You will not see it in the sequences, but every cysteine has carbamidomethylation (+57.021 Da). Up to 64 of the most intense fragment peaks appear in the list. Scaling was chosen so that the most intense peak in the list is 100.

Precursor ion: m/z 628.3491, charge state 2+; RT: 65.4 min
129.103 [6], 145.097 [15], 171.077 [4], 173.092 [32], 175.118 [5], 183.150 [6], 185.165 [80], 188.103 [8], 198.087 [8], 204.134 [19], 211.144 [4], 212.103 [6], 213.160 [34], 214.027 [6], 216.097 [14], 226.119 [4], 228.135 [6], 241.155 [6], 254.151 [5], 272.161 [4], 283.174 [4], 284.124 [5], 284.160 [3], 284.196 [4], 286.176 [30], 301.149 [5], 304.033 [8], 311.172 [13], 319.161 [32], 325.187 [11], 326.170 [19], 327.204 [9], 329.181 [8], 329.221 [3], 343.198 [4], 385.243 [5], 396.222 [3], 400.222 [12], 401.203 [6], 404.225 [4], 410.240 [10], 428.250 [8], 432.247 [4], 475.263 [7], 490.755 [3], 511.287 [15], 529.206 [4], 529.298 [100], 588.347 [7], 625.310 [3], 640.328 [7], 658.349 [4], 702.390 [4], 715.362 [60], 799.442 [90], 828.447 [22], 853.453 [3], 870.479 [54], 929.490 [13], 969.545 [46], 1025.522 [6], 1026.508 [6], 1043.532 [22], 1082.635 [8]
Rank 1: VINTLGEPIDGK, 0.99
Mods: none | Molecular formula: C55H94N14O19 | Monoisotopic mass: 1254.6820 Da | Mass error: +1.3 ppm | Explained intensity: 58% | Organism: Helicobacter cinaedi
Peak identities:
* 204.13 = y2 +GK
* 319.16 = y3 +D
* 432.25 = y4 +I
* 529.30 = y5 +P
* 715.36 = y7 +GE
* 828.45 = y8 +L
* 929.49 = y9 +T
* 1043.53 = y10 +N
* 213.16 = b2 +VI
* 327.20 = b3 +N
* 428.25 = b4 +T
* 129.10 = y1-H2O
* 301.15 = y3-H2O
* 511.29 = y5-H2O
* 640.33 = y6-H2O
* 1025.52 = y10-H2O
* 1026.51 = y10-NH3
* 410.24 = b4-H2O
* 185.17 = a2
* 183.15 = int PI-CO
* 188.10 = int NT-CO
* 198.09 = int NT-H2O
* 211.14 = int PI
* 216.10 = int NT
* 228.14 = int IN
* 254.15 = int TLG-H2O
* 272.16 = int TLG
* 284.12 = int GEP
* 311.17 = int INT-H2O
* 326.17 = int PID
* 329.18 = int INT
* 401.20 = int TLGE
Apparently also in the isolation window: TAIVAPNIATQR/2 at m/z 627.86, with b2 173.09, y1 175.12, b3 286.18, b4 385.24, y3 404.23, y4 475.26, y5 588.35, y6 702.39, y7 799.44, y8 870.48, y9 969.55, y10 1082.64

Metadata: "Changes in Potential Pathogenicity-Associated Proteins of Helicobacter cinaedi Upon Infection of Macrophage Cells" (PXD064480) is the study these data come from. The sample was taken from Helicobacter cinaedi CCUG 18818 = ATCC BAA-847. Recorded for this sample: strain: ATCC BAA-847. Digestion protease: trypsin. Instrument used: Q Exactive HF.